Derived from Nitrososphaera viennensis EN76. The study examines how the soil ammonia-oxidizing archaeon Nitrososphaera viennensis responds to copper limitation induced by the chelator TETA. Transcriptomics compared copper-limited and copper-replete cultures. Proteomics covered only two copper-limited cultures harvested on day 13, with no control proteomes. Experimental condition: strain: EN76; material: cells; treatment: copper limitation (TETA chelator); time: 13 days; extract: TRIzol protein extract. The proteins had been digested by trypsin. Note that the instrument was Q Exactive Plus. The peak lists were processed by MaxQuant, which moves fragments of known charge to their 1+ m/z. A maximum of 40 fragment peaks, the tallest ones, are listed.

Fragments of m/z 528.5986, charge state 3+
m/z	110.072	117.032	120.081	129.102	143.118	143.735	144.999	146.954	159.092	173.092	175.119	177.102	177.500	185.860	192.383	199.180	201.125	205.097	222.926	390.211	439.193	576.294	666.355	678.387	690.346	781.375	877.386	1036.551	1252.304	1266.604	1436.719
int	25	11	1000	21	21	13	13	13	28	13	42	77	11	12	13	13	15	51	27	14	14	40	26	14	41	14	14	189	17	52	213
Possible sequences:
#1 FGLDDVRDLYTNR: near certain, 99%
Modified residues: none
Theoretical neutral mass: 1582.7740 Da
Intensity explained: 85%
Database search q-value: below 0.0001
Source protein: phenylalanine--tRNA ligase (pheS, A0A060HBR9)
Neutral mass: 1582.774 Da
Ions assigned: {"y1": 175.119, "y3": 390.211, "y5": 666.355, "y6": 781.375, "y8": 1036.551, "y9^2+": 576.294, "y10": 1266.604, "y11^2+": 690.346, "y12": 1436.719, "b2": 205.097, "a2": 177.102, "Imm-F": 120.081}